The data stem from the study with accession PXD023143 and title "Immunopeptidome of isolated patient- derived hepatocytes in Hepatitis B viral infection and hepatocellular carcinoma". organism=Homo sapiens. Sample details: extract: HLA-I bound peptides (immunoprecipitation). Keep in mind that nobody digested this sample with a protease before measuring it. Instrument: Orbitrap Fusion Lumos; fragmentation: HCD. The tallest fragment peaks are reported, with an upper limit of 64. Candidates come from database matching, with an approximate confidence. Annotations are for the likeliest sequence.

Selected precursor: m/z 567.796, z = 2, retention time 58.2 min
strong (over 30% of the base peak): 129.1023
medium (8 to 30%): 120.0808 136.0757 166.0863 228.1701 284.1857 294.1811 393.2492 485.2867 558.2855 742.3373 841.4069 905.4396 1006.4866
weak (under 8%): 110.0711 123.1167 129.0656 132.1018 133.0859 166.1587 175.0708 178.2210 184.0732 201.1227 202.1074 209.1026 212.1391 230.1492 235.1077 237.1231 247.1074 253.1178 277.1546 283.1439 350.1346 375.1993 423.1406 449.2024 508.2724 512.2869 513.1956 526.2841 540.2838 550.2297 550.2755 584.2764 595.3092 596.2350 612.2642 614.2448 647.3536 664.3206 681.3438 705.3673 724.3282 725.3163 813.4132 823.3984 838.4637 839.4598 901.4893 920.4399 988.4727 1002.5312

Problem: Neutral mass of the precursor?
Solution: Neutral mass: 1133.577 Da; formula: (m/z − 1.00728) × 2.

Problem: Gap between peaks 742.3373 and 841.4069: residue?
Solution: Observed 99.0696, residue mass 99.0684, matched to valine (V).

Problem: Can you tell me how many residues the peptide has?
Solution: It contains 9 residues.

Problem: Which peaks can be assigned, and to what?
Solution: 166.0863 = y1 +F | 294.1811 = y2 +K | 393.2492 = y3 +V | 508.2724 = y4 +D | 595.3092 = y5 +S | 905.4396 = y7 +YF | 1006.4866 = y8 +T | 230.1492 = b2 +KT | 540.2838 = b4 +YF | 742.3373 = b6 +SD | 841.4069 = b7 +V | 277.1546 = y2-17 | 988.4727 = y8-18 | 212.1391 = b2-18 | 375.1993 = b3-18 | 724.3282 = b6-18 | 725.3163 = b6-17 | 823.3984 = b7-18 | 512.2869 = a4 | 813.4132 = a7 | 228.1701 = int. VK | 235.1077 = int. FS | 350.1346 = int. FSD | 449.2024 = int. FSDV | 513.1956 = int. YFSD | 120.0808 = Imm-F | 136.0757 = Imm-Y

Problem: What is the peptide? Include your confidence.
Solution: KTYFSDVKF - very strong

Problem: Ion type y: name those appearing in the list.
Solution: y1, y2, y3, y4, y5, y7 and y8.

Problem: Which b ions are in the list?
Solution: b2, b4, b6 and b7.

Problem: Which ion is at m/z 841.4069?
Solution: The m/z 841.4069 peak is b7, meaning the first 7 residues (KTYFSDV), charge 1+.

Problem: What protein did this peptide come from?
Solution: Prospero homeobox protein 1 (PROX1, Q92786), residues 604 to 612.